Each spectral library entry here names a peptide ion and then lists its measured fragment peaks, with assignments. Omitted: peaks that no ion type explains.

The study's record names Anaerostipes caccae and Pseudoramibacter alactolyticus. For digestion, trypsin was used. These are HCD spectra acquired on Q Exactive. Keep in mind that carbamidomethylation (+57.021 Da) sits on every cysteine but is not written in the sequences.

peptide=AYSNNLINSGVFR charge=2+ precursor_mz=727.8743
{120.081, 44} = immonium F
{136.076, 69} = immonium Y
{175.119, 18} = y1
{202.082, 16} = SN internal
{207.113, 57} = a2
{226.118, 9} = SGV-18 internal
{228.135, 7} = NL internal
{235.108, 25} = b2
{244.129, 7} = SGV internal
{316.125, 12} = SNN internal
{322.139, 6} = b3
{322.187, 13} = y2
{358.173, 5} = NSGV internal
{418.175, 6} = b4-18
{478.275, 11} = y4
{533.198, 16} = b5-17
{565.313, 19} = y5
{679.352, 78} = y6
{792.435, 100} = y7
{905.523, 37} = y8
{1019.556, 19} = y9
{1220.639, 42} = y11
Reliability: 99%

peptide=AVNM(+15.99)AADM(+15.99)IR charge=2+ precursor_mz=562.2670
{86.097, 20} = immonium L/I
{87.056, 16} = immonium N
{88.040, 4} = immonium D
{143.118, 100} = a2
{171.113, 42} = b2
{175.119, 18} = y1
{214.118, 4} = VN internal
{262.086, 33} = NM(+15.99) internal
{285.156, 27} = b3
{288.204, 8} = y2
{333.124, 10} = NM(+15.99)A internal
{371.239, 7} = y3-64
{388.190, 5} = y7-64^2
{404.158, 4} = NM(+15.99)AA internal
{415.164, 3} = b4-17
{420.192, 5} = y7^2
{432.190, 8} = b4
{435.236, 14} = y3
{445.213, 12} = y8-64^2
{477.214, 10} = y8^2
{486.264, 7} = y4-64
{530.266, 14} = precursor-64^2
{550.266, 22} = y4
{557.305, 20} = y5-64
{621.303, 49} = y5
{628.342, 35} = y6-64
{692.341, 61} = y6
{775.374, 16} = y7-64
{839.374, 9} = y7
{889.417, 27} = y8-64
{953.420, 15} = y8
Reliability: 99%

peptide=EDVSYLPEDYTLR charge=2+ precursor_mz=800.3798
{136.076, 15} = immonium Y
{245.077, 23} = b2
{413.167, 12} = b4-18
{552.310, 12} = y4
{778.361, 12} = y6-18
{893.432, 100} = y7
{1006.521, 32} = y8
{1169.582, 25} = y9
{1256.617, 22} = y10
Reliability: 99%